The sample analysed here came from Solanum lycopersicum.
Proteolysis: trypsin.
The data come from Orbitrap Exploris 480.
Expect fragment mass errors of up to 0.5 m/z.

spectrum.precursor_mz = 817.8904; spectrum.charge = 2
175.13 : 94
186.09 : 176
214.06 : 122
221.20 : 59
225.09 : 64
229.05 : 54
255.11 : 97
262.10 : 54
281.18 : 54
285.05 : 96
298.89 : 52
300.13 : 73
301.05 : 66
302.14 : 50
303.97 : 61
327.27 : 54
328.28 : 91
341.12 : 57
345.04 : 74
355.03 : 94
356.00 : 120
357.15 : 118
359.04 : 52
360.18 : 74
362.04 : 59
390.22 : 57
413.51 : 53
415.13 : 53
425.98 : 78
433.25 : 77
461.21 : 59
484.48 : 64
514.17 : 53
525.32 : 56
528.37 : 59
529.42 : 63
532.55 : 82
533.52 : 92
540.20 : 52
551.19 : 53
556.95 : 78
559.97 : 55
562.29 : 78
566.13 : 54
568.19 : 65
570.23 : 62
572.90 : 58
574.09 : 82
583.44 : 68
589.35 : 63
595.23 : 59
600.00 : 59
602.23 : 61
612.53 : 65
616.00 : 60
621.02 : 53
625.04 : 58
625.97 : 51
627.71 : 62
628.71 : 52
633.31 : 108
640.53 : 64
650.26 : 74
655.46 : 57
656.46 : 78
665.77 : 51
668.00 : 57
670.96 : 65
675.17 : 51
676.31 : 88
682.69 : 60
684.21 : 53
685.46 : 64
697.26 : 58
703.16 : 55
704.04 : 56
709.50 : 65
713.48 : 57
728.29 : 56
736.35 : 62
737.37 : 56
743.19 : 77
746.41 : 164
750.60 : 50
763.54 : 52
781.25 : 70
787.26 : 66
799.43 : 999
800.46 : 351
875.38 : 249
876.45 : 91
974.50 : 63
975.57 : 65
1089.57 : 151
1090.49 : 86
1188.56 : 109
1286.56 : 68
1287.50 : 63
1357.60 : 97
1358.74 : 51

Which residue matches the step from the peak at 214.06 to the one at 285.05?
A residue mass of 71.04, that of alanine (A), matches the observed gap of 70.99.

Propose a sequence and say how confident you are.
1) NVANM(+15.99)DVELTVEER: firm, 99%

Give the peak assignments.
y1: 175.13
a2: 186.09
b2: 214.06
b3: 285.05
y3: 433.25
y5: 633.31
y6: 746.41
y7: 875.38
y7 13C: 876.45
y9: 1089.57
y9 13C: 1090.49

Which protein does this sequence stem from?
14-3-3 protein 9 (TFT9, P93214), residues 32 to 45.

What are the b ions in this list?
b2 and b3.

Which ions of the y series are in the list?
y1, y3, y5, y6, y7 and y9.

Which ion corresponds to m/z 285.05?
m/z 285.05 is identified as b3, representing the first 3 residues (NVA), charge 1+.